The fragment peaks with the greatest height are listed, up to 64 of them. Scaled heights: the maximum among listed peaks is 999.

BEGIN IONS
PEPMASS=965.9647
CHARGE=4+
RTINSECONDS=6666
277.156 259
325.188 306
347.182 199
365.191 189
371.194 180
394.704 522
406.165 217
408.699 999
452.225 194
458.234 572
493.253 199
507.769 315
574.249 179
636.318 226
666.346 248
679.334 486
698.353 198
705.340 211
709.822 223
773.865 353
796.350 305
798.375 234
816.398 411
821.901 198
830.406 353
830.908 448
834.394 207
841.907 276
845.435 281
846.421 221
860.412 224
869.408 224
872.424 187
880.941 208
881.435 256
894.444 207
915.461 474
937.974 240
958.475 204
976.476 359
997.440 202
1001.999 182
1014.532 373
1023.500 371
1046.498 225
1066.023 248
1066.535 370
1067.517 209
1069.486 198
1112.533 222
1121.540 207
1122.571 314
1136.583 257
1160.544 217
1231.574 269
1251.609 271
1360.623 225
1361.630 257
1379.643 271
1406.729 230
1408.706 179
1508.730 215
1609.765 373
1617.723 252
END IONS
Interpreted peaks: [(636.318, "y5"), (796.350, "y6"), (1046.498, "y8"), (1160.544, "y9"), (1231.574, "y10"), (1360.623, "y11"), (1617.723, "y13"), (365.191, "b3"), (493.253, "b4"), (679.334, "b5"), (816.398, "b6"), (408.699, "b6 2+"), (915.461, "b7"), (458.234, "b7 2+"), (1014.532, "b8"), (507.769, "b8 2+"), (709.822, "b11 2+"), (773.865, "b12 2+"), (830.406, "b13 2+"), (880.941, "b14 2+"), (1001.999, "b16 2+"), (1066.023, "b17 2+"), (1122.571, "b18 2+"), (1121.540, "b27 3+"), (347.182, "b3-H2O"), (798.375, "b6-H2O"), (821.901, "b13-NH3 2+"), (872.424, "b14-NH3 2+"), (277.156, "YL internal"), (371.194, "IEQ internal"), (574.249, "IC(+57.02)HY internal"), (830.908, "b13 2+ 13C"), (881.435, "b14 2+ 13C"), (1361.630, "y11 13C")]
Interpretation: HLNQWHVVC(+57.02)EDKLTIEQIEQEANHIC(+57.02)HYLGF, 0.99
Chemical formula: C171H254N48O51S2; Error: +2.5 ppm; Share of listed intensity explained: 57%; Measured neutral mass: 3859.830 Da; Peptide ends: one end was not made by the enzyme; Order taken from the database: H1-N3, C9-D11, I15-E16, E19-Q20, H24-I25, Y28-F31

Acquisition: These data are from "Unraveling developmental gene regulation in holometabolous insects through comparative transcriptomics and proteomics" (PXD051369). The specimen is from Bombyx mori. Experimental condition: material: whole animal; time: egg, freshly laid (white); stage: egg. Peptides were generated by digestion with trypsin. How were the spectra acquired? On Orbitrap Exploris 480, using HCD.